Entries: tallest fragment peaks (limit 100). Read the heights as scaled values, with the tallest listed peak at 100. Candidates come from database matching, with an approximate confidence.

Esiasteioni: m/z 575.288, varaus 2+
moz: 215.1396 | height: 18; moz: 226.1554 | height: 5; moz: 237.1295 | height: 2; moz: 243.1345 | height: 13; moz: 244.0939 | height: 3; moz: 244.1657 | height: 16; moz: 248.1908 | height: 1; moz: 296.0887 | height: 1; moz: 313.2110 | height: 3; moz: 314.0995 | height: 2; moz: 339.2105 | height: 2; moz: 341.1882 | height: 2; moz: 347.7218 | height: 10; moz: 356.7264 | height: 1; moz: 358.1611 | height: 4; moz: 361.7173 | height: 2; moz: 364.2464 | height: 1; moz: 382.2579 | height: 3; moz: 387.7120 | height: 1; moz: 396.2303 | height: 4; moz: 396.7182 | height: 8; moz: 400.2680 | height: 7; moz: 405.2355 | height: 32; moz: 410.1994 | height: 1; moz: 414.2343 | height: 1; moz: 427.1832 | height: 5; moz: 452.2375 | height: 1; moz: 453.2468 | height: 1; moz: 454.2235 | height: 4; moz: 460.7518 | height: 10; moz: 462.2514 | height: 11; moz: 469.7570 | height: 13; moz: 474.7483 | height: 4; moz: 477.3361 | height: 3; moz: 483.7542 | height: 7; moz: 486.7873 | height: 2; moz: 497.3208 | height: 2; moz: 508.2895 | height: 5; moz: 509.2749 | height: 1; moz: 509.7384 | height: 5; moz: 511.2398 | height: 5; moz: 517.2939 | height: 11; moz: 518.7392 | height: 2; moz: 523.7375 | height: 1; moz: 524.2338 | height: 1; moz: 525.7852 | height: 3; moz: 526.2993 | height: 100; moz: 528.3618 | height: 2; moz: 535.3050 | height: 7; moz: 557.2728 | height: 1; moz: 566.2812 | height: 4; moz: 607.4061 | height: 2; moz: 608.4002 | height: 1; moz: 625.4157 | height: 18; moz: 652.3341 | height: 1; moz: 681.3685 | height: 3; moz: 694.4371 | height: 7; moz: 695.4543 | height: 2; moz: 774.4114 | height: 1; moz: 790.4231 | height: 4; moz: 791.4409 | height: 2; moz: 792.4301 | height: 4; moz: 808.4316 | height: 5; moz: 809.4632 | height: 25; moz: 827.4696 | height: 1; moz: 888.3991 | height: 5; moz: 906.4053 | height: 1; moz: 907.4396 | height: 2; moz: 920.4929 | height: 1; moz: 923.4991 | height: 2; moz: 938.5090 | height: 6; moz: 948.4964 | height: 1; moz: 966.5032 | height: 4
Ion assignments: a2 at 215.1396, y2-H2O at 226.1554, b2 at 243.1345, y2 at 244.1657, y5++ at 313.2110, y6-H3PO4++ at 347.7218, b3 at 358.1611, y3-H2O at 382.2579, y3 at 400.2680, y7-H3PO4++ at 405.2355, b4-H3PO4 at 427.1832, b8-H3PO4++ at 453.2468, y7++ at 454.2235, y8-H3PO4++ at 469.7570, y8-H2O++ at 509.7384, b5-H3PO4 at 524.2338, p-H3PO4++ at 526.2993, y4 at 528.3618, p-H2O++ at 566.2812, y5 at 625.4157, b6-H3PO4 at 652.3341, y6-H3PO4 at 694.4371, b7-H3PO4 at 808.4316, y7-H3PO4 at 809.4632, b7-H2O at 888.3991, b7 at 906.4053, y7 at 907.4396, y8-H3PO4 at 938.5090
Putative peptide: LEDS(+79.97)PKRPK, 99%
Modified residues: phosphorylation on S4; Cleavages seen: 6 of 8; Protein match: Hepatoma-derived growth factor (HDGF, P51858); Protein positions: 162-170; Termini: one end was not made by the enzyme; Order taken from the database: L1-E2, P8-K9

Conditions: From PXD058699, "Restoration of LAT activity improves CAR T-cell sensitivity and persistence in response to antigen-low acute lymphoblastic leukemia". The biological material was derived from Homo sapiens. Sample conditions: strain: Jurkat (CD22BBz CAR clone) co-incubated with NALM6; material: cells; time: 15 min co-incubation; extract: phosphopeptides (TiO2 and Fe-NTA enrichment); fraction: high pH fraction 11. The proteins had been digested by trypsin. Acquired on Q Exactive HF-X with HCD.